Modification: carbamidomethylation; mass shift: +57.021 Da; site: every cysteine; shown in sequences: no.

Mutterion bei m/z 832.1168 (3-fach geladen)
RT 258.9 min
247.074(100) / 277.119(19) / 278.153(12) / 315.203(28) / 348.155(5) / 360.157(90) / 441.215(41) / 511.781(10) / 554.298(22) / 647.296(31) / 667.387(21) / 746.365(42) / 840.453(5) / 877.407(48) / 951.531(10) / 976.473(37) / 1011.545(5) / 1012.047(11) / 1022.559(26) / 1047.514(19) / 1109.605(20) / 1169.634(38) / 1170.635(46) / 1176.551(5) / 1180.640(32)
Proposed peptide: MDIIETIKEQIANNTILLYMK (prob. 90%)
Mods: none; Formula: C111H188N26O34S2; Theoretical neutral mass: 2493.3223 Da; Mass error: +2.5 ppm; Matched intensity: 49%; Cleavages seen: 9 of 20; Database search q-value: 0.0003; Source protein: Glutaredoxin (grxD, Q88NX2); Neutral mass: 2493.329 Da; Order not fixed by the main ion series: M1-D2, E5-I11, N13-I16, M20-K21
Annotated peaks:
247.074(100) = b2 / 277.119(19) = n/a / 278.153(12) = y2 / 315.203(28) = n/a / 348.155(5) = n/a / 360.157(90) = b3 / 441.215(41) = y3 / 511.781(10) = n/a / 554.298(22) = y4 / 647.296(31) = n/a / 667.387(21) = y5 / 746.365(42) = n/a / 840.453(5) = n/a / 877.407(48) = n/a / 951.531(10) = n/a / 976.473(37) = n/a / 1011.545(5) = y17 2+ / 1012.047(11) = y17 2+ iso1 / 1022.559(26) = n/a / 1047.514(19) = n/a / 1109.605(20) = y9 / 1169.634(38) = n/a / 1170.635(46) = n/a / 1176.551(5) = n/a / 1180.640(32) = y10

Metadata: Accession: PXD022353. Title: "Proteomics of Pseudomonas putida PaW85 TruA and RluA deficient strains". The biological material was derived from Pseudomonas putida KT2440. The sample: strain: PaW85 (KT2440 isogenic); material: whole cells; genotype: rluA deletion; medium: M9 glucose + casamino acids; time: mid-log phase. Protease used: trypsin. Spectrometer: LTQ Orbitrap XL.